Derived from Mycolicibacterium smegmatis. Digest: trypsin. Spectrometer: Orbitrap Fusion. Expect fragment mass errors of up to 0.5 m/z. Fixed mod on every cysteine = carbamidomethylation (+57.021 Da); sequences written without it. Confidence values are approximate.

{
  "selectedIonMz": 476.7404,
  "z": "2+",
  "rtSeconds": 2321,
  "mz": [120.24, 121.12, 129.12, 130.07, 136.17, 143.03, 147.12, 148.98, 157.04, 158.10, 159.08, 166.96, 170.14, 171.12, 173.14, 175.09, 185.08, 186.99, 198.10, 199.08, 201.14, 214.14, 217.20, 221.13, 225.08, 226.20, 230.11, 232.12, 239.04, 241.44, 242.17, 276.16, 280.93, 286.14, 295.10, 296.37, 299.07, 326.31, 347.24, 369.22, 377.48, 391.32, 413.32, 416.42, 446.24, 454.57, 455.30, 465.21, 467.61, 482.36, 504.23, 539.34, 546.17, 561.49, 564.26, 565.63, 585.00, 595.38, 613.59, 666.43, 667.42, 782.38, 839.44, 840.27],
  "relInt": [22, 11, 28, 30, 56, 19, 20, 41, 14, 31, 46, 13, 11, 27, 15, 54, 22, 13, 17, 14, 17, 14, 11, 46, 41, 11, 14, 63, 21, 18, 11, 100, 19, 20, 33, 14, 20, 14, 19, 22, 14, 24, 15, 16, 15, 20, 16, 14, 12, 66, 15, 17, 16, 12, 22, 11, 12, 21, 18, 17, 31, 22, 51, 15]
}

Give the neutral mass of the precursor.
951.466 Da, calculated as (m/z − 1.00728) × 2.

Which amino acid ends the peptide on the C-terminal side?
Arginine (R)

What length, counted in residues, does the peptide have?
A total of 8 residues.

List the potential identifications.
LGDYLDTR
Confidence in the match: 0.99

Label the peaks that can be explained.
175.09 -> y1+, 276.16 -> y2+, 391.32 -> y3+, 504.23 -> y4+, 667.42 -> y5+, 782.38 -> y6+, 839.44 -> y7+, 171.12 -> b2+, 286.14 -> b3+, 158.10 -> y1-NH3+, 143.03 -> a2+, 136.17 -> imm(Y), 840.27 -> y7+ 13C

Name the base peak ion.
Peak at m/z 276.16, assigned y2+: the last 2 residues (TR), charge 1+.

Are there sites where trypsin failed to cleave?
The peptide contains none.